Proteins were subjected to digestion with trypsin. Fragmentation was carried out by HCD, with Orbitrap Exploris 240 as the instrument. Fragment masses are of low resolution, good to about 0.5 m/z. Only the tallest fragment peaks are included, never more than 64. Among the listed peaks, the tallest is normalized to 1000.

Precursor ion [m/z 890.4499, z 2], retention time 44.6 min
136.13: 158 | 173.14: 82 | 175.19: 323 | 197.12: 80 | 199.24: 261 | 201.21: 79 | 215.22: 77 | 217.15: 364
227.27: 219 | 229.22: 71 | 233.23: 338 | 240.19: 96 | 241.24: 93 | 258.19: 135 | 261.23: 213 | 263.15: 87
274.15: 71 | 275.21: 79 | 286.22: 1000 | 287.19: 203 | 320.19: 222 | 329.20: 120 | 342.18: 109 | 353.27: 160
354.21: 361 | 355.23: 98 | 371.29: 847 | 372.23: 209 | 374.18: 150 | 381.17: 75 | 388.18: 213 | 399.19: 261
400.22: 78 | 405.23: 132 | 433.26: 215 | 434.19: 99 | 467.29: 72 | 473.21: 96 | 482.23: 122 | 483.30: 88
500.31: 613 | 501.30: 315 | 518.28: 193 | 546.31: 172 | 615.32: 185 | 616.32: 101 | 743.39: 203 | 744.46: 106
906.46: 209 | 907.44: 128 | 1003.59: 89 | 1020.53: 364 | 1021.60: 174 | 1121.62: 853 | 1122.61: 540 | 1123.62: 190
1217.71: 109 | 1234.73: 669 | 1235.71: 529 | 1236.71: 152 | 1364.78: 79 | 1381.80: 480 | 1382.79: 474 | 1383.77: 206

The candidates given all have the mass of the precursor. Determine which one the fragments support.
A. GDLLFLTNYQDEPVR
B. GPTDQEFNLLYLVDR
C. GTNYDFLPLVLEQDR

Best fit: A

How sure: firm
Labelled peaks: 136.13 is imm Y, 173.14 is b2, 175.19 is y1, 258.19 is a3, 274.15 is y2, 286.22 is b3, 353.27 is y3-H2O, 371.29 is y3, 372.23 is y3 iso1, 381.17 is b4-H2O, 399.19 is b4, 400.22 is b4 iso1, 500.31 is y4, 518.28 is a5, 546.31 is b5, 615.32 is y5, 743.39 is y6, 744.46 is y6 iso1, 906.46 is y7, 907.44 is y7 iso1, 1003.59 is y8-NH3, 1020.53 is y8, 1021.60 is y8 iso1, 1121.62 is y9, 1122.61 is y9 iso1, 1217.71 is y10-NH3, 1234.73 is y10, 1235.71 is y10 iso1, 1364.78 is y11-NH3, 1381.80 is y11, 1382.79 is y11 iso1